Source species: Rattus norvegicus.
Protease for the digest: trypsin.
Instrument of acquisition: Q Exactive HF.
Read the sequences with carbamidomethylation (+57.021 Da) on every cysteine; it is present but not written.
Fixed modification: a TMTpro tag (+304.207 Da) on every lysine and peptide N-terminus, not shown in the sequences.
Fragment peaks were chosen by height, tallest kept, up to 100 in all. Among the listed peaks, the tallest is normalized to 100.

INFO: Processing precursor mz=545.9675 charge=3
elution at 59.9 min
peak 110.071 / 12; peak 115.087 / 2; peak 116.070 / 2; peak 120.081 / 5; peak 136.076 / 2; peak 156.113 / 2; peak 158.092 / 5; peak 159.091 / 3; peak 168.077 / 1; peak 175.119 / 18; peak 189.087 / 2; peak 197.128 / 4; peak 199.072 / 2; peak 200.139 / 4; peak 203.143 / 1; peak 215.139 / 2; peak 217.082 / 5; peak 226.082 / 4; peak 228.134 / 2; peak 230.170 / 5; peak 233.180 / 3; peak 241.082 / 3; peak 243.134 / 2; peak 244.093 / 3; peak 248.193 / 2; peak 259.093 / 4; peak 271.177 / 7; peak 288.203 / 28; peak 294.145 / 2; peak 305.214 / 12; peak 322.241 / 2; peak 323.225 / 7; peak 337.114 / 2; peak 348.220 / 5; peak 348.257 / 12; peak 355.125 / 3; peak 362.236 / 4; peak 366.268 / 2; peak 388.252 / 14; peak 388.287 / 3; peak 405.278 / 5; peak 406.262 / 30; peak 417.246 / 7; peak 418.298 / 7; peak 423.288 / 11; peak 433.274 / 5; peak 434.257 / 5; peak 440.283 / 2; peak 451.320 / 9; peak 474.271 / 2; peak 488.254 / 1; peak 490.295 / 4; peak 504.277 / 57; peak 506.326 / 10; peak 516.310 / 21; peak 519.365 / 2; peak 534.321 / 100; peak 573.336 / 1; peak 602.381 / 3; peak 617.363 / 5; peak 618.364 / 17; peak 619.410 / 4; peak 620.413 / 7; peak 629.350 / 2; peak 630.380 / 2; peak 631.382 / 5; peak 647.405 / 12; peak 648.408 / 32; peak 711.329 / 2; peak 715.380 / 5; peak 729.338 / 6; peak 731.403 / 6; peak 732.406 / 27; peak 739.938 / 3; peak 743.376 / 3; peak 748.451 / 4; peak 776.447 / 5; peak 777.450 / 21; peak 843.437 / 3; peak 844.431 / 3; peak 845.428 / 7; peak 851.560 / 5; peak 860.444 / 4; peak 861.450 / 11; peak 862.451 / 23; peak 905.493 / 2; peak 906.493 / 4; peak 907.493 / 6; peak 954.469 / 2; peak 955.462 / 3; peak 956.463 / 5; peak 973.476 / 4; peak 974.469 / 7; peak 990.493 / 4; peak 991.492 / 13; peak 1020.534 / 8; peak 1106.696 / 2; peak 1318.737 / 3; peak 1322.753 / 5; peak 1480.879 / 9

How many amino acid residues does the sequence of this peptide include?
11 residues.

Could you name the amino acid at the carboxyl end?
Arginine, i.e. R.

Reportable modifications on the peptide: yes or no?
The answer is no.

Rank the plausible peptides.
TQLEENISELR
Reliability: confident, 99%

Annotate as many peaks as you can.
175.12 [y1]; 288.20 [y2]; 417.25 [y3]; 504.28 [y4]; 617.36 [y5]; 731.40 [y6]; 860.44 [y7]; 406.26 [b1]; 534.32 [b2]; 647.41 [b3]; 776.45 [b4]; 905.49 [b5]; 158.09 [y1-NH3]; 271.18 [y2-NH3]; 516.31 [b2-H2O]; 630.38 [b3-NH3]; 506.33 [a2]; 619.41 [a3]; 748.45 [a4]; 189.09 [internal SE-CO]; 199.07 [internal SE-H2O]; 200.14 [internal NI-CO]; 215.14 [internal LE-CO]; 217.08 [internal SE]; 226.08 [internal EN-H2O]; 228.13 [internal NI]; 241.08 [internal EE-H2O]; 243.13 [internal LE]; 244.09 [internal EN]; 259.09 [internal EE]; 305.21 [cleaved tag]